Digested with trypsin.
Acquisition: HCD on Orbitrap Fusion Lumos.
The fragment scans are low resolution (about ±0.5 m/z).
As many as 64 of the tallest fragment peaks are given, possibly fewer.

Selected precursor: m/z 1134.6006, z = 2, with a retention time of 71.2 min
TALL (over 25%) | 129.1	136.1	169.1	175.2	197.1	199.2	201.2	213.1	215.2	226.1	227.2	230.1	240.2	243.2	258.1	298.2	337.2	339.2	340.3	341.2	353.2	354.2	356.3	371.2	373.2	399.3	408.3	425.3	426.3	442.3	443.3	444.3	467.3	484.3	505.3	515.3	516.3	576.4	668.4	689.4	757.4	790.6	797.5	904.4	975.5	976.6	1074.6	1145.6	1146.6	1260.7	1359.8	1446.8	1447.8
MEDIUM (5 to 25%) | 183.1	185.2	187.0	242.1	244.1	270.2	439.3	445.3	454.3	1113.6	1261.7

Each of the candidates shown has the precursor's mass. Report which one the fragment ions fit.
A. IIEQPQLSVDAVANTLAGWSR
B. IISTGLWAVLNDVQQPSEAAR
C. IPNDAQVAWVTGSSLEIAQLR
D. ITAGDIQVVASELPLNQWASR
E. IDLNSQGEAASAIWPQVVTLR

(A)
Matching the b and y ions to the spectrum gives 15 for A, 2 for B, 1 for C, 2 for D and 1 for E.

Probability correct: 99%
Matched peaks:
| m/z | ion |
|---|---|
| 199.2 | a2 |
| 1145.6 | y11 |
| 975.5 | y9 |
| 1260.7 | y12 |
| 1446.8 | y14 |
| 175.2 | y1 |
| 356.3 | b3 |
| 1074.6 | y10 |
| 790.6 | y7 |
| 1359.8 | y13 |
| 576.4 | y5 |
| 1146.6 | y11 iso1 |
| 484.3 | b4 |
| 505.3 | y4 |
| 467.3 | b4-17 |
| 904.4 | y8 |
| 1447.8 | y14 iso1 |
| 689.4 | y6 |
| 976.6 | y9 iso1 |
| 1261.7 | y12 iso1 |